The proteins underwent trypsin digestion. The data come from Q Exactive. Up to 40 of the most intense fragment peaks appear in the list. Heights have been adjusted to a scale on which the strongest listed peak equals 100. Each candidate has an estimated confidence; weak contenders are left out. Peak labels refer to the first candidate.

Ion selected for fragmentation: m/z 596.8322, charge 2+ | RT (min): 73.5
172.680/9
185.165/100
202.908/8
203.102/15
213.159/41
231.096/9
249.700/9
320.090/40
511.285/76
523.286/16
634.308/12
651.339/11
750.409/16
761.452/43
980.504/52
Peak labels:
y4	523.286
y5 +Q	651.339
y6 +V	750.409
y8 +TE	980.504
b2 +LV	213.159
y5-NH3	634.308
a2	185.165
TE-CO internal	203.102
TE internal	231.096
Likeliest peptide: LVTEVQNVYK [0.90]
Formula: C54H89N13O17 | Explained intensity: 60% | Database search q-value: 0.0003 | Neutral mass: 1191.650 Da | Order taken from the database: L1-V2, T3-E4, N7-K10